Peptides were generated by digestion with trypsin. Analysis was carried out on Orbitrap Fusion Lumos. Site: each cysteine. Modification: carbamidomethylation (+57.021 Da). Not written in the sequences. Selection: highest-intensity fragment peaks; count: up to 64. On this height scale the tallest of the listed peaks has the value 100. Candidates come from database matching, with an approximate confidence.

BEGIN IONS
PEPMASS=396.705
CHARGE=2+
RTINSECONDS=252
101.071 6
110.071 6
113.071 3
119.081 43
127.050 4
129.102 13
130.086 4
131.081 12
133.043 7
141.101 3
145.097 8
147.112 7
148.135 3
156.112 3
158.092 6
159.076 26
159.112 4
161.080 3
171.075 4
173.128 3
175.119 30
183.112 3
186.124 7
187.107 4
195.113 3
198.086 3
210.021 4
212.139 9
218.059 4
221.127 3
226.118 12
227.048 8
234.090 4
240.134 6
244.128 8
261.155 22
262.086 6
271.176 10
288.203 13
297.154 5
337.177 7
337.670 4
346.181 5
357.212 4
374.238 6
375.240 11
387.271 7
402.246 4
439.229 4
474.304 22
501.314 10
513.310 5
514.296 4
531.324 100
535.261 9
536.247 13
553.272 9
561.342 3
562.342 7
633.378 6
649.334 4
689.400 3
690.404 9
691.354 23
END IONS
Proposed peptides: {"TCGSVLR": "99%"}
Mods: only the fixed ones
Molecular formula: C31H57N11O11S
Monoisotopic mass: 791.3960 Da
Intensity explained: 48%
Bonds covered: 6 of 6
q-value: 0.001
Order taken from the database: none
Fragment matches: 133.043 [imm C(cam)], 158.092 [y1-NH3], 159.112 [int SV-CO], 175.119 [y1], 187.107 [int SV], 218.059 [int CG], 226.118 [int GSV-H2O], 234.090 [a2], 244.128 [int GSV], 262.086 [b2], 271.176 [y2-NH3], 288.203 [y2], 337.177 [y6-H2O²⁺], 337.670 [y6-NH3²⁺], 346.181 [y6²⁺], 357.212 [int GSVL], 387.271 [y3], 474.304 [y4], 513.310 [y5-H2O], 514.296 [y5-NH3], 531.324 [y5], 691.354 [y6]